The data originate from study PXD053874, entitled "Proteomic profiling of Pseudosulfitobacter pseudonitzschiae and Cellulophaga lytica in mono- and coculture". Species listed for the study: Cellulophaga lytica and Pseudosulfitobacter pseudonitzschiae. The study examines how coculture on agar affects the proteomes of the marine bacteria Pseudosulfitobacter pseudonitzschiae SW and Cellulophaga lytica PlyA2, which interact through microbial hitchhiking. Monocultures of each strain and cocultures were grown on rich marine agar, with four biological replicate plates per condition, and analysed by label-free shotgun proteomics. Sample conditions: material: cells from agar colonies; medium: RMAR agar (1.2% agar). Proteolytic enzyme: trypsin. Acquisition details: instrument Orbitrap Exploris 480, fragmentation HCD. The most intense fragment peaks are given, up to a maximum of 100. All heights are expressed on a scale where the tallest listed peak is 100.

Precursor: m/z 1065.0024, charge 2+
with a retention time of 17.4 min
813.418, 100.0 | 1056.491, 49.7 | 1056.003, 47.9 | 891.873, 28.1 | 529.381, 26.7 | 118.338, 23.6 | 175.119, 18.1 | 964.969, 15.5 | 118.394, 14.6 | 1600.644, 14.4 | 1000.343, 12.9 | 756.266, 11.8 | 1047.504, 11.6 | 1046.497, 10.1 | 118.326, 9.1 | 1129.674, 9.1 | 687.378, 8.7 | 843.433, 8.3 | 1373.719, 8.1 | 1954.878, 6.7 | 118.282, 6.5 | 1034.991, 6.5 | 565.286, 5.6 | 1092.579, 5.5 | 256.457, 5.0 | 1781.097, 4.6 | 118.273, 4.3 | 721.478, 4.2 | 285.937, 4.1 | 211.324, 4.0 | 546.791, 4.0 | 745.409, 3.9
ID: AEMGDHDEDISREDIIKR, 90%
Molecular formula: C86H141N27O34S | Mass error: +2.2 ppm | Explained intensity: 67% | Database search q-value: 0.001 | Source protein: Phosphoribosylaminoimidazole-succinocarboxamide synthase (purC, F0REJ8) | Measured neutral mass: 2127.990 Da | Stretches of unproven order: A1-E2, M3-D5, H6-D7, E8-D9, I10-D14, I15-K17
Ions assigned: 175.119 is y(1), 529.381 is y(4), 687.378 is y(11)++, 756.266 is b(7), 813.418 is y(13)++, 964.969 is y(16)++, 1000.343 is b(9), 1056.003 is parent-H2O++, 1056.491 is parent-NH3++, 1129.674 is y(9), 1373.719 is y(11), 1600.644 is b(14), 1954.878 is b(17)